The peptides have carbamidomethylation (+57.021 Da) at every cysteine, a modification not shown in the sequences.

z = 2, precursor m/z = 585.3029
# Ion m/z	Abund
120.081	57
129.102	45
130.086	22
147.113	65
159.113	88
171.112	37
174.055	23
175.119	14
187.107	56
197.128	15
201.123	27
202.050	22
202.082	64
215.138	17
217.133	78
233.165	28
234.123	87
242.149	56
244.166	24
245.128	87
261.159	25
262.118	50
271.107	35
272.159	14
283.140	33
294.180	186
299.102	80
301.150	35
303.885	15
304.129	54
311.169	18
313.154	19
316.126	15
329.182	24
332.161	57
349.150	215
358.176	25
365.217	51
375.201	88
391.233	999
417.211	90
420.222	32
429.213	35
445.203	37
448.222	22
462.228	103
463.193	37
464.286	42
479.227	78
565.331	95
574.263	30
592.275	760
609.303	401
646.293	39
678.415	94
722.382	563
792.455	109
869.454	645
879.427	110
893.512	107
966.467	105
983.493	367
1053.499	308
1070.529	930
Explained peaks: imm(F) (120.081); y1-H2O (129.102); y1-NH3 (130.086); y1 (147.113); a2 (159.113); b2 (187.107); int. SN (202.082); int. PF-CO (217.133); int. FL-CO (233.165); int. NF-CO (234.123); int. PF (245.128); int. FL (261.159); int. NF (262.118); b3-H2O (283.140); y2 (294.180); b3 (301.150); int. W(diox)P (316.126); int. LW(diox) (332.161); int. SNF (349.150); int. NFL (375.201); y3 (391.233); a4 (420.222); int. LW(diox)P (429.213); b4 (448.222); int. FLW(diox) (479.227); y4-NH3 (592.275); y4 (609.303); y5 (722.382); y6 (869.454); y7-NH3 (966.467); y7 (983.493); y8-NH3 (1053.499); y8 (1070.529)
Likeliest peptide: VSNFLW(diox)PFK (good)
PTMs: dioxidation on W6; Calculated monoisotopic mass: 1168.5917 Da; Error: -0.4 ppm; Bonds covered: 8 of 8; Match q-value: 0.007; Observed mass: 1168.591 Da

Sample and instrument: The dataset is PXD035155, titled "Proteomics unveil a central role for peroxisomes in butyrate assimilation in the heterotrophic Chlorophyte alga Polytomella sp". The origin of the sample is Polytomella sp. SAG 198.80. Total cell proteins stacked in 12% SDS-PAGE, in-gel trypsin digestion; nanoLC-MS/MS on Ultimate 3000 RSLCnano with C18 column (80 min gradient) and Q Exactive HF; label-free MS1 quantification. Recorded for this sample: strain: SAG 198.80; material: cells; medium: HAP medium with acetate (1 gC/L); time: exponential growth phase. The enzyme used for digestion was trypsin. The data come from Q Exactive HF.